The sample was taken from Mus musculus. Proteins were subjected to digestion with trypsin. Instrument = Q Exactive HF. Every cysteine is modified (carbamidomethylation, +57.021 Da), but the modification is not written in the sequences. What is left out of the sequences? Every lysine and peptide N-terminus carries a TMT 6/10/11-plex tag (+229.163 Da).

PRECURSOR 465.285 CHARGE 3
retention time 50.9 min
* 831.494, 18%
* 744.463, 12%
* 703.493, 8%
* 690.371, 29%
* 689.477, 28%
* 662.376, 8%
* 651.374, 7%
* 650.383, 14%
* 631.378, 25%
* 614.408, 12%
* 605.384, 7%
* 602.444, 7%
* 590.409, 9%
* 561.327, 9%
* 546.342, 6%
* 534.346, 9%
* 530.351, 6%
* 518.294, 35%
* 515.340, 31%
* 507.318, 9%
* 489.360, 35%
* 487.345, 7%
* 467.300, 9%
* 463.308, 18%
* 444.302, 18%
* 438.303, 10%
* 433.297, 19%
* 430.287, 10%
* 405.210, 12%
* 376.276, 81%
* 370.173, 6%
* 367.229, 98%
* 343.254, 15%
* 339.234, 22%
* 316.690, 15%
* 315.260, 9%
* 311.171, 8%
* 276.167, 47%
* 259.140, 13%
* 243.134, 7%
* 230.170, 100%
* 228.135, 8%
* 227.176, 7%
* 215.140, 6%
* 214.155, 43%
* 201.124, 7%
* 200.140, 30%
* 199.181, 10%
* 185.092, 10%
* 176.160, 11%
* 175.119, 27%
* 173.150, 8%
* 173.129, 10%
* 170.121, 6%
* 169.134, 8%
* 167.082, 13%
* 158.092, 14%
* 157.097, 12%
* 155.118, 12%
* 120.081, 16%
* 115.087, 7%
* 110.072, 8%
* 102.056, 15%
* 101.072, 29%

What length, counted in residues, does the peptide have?
10 residues.

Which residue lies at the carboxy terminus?
Residue: arginine (R).

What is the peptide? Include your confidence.
HVPSLILETR [almost certain]

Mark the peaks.
- 230.170: whole tag
- 367.229: b1
- 276.167: y2
- 518.294: y4
- 175.119: y1
- 631.378: y5
- 339.234: a1
- 831.494: y7
- 102.056: Imm-E
- 316.690: b4-H2O^2
- 158.092: y1-NH3
- 650.383: b4
- 259.140: y2-NH3
- 744.463: y6
- 405.210: y3
- 438.303: a2
- 110.072: Imm-H

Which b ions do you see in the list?
b1 and b4.

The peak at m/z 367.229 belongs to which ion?
The peak at m/z 367.229 is b1: the first residue (H), charge 1+.

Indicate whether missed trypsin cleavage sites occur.
None.

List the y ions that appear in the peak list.
y1, y2, y3, y4, y5, y6 and y7.